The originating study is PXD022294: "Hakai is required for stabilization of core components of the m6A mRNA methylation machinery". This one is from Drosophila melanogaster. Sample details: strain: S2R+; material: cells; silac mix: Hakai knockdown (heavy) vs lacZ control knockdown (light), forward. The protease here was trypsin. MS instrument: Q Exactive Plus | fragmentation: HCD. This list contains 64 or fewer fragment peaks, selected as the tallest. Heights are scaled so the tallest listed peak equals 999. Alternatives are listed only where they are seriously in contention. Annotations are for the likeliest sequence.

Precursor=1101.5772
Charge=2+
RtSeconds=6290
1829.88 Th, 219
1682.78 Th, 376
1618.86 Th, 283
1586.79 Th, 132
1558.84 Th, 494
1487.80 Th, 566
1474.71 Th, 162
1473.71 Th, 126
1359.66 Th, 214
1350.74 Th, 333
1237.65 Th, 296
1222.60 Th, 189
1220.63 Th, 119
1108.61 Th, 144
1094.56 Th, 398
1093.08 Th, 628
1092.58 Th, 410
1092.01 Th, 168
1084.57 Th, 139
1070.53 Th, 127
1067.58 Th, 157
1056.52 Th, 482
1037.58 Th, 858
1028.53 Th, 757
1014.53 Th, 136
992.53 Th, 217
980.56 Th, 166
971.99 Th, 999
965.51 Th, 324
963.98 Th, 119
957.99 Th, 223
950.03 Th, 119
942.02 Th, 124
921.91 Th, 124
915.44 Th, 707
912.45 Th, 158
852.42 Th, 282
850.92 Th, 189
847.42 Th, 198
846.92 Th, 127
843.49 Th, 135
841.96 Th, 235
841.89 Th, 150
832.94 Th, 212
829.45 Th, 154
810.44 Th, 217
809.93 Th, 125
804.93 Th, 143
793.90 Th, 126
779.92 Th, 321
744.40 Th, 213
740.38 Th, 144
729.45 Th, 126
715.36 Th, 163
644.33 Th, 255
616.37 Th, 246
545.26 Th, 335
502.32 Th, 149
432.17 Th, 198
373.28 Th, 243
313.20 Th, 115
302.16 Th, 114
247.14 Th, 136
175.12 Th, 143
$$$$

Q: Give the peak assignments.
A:
y3	373.28
y4	502.32
y5	616.37
y6	729.45
y7	843.49
y8	980.56
y9	1108.61
y10	1237.65
y11	1350.74
y12	1487.80
y12(2+)	744.40
y13	1558.84
y13(2+)	779.92
y14(2+)	829.45
y16(2+)	950.03
b4	432.17
b5	545.26
b6	644.33
b7	715.36
b8	852.42
b9	965.51
b11	1222.60
b12	1359.66
b13	1473.71
b14	1586.79
b14(2+)	793.90
b15(2+)	850.92
b16	1829.88
b16(2+)	915.44
b17(2+)	971.99
b18(2+)	1028.53
y10-17	1220.63
parent-18(2+)	1092.58
parent-17(2+)	1093.08
b13+i	1474.71

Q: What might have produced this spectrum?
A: SSEQLVAHLEQHNINELLK (99%)